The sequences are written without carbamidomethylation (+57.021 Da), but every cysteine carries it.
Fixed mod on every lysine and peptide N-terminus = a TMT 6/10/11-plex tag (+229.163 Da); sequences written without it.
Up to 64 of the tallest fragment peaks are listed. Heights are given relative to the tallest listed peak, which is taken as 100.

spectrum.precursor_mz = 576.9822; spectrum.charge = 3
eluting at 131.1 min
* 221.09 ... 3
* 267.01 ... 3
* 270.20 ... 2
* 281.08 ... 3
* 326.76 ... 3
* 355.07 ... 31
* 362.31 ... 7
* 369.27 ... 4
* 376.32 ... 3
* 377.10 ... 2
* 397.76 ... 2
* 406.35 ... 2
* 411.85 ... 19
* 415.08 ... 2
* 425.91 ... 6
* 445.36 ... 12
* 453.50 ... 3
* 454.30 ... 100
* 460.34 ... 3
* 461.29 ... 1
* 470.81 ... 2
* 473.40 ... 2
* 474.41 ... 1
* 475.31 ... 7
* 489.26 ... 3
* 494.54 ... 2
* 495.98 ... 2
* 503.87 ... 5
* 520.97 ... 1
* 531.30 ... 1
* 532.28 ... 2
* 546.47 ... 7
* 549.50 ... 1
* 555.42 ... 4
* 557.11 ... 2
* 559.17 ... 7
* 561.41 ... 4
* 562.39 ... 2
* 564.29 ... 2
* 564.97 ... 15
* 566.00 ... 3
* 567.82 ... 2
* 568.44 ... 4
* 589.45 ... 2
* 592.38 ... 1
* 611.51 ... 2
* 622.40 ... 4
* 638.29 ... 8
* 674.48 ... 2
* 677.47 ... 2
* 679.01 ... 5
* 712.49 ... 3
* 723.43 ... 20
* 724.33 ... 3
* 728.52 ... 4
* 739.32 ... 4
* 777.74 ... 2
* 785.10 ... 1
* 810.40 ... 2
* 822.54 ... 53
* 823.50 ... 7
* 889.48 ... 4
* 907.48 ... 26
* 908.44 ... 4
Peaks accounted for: y5 (638.29) | y6 (739.32) | y8 (907.48) | y8^2+ (454.30) | y9^2+ (503.87) | b3 (555.42) | b5 (723.43) | b6 (822.54) | b6^2+ (411.85) | b7^2+ (460.34) | b8^2+ (495.98) | b9^2+ (546.47) | b12^2+ (712.49) | y8-H2O (889.48) | y8-H2O^2+ (445.36) | b5 iso1 (724.33) | b6 iso1 (823.50) | y8 iso1 (908.44)
Candidate: IDPPAVPATGQFMR (prob. 0.99)
PTMs: only the fixed ones
Formula: C75[13C]4H126N19[15N]O21S
Cleavages seen: 7 of 13
From protein: BRCA2-interacting transcriptional repressor EMSY (EMSY, Q7Z589)
Order taken from the database: I1-P3, P4-A5, G10-F12, M13-R14

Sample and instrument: Organism(s): Homo sapiens. The sample: run type: fraction series; strain: Jurkat; material: cells; health: T-cell acute lymphoblastic leukemia cell line; time: 4 hours; tmt channels: vehicle (DMSO) x3, ALV1 1 µM, ALV2 1 µM; fraction: 7. The proteins were cleaved with trypsin. Acquisition details: instrument Orbitrap Fusion Lumos, fragmentation CID. Fragment masses are of low resolution, good to about 0.5 m/z.